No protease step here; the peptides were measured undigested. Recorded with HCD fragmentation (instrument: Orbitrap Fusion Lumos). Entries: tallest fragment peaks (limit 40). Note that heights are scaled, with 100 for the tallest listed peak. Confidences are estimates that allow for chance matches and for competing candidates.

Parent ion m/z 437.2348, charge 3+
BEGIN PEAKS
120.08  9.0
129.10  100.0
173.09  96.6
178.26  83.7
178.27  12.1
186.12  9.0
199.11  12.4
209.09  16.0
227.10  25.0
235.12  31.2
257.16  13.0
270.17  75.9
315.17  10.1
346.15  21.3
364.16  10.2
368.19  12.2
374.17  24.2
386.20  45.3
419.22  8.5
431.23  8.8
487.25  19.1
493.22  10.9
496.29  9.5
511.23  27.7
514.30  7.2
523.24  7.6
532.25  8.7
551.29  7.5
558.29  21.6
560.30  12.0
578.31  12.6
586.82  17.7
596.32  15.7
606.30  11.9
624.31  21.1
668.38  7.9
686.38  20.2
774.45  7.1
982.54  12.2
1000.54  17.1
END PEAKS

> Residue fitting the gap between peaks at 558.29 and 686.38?
The match is lysine (K): gap 128.09, residue mass 128.09.

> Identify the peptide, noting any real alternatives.
HPEFLKAGKEPG [99%]

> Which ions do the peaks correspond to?
173.09: y2+, 386.20: AGKE internal, 235.12: b2+, 511.23: b4+, 227.10: PE internal, 374.17: PEF internal, 558.29: y6+, 346.15: b3-H2O+, 624.31: b5+, 686.38: y7+, 487.25: y5+, 586.82: y11++, 209.09: PE-H2O internal, 596.32: a5+, 257.16: KAG internal, 578.31: y11-NH3++, 199.11: PE-CO internal, 368.19: b6-NH3++, 560.30: b10-H2O++, 606.30: b5-H2O+, 493.22: b4-H2O+, 364.16: b3+, 315.17: GKE internal, 120.08: immonium F, 186.12: GK internal, 431.23: p-H2O+++, 668.38: y7-H2O+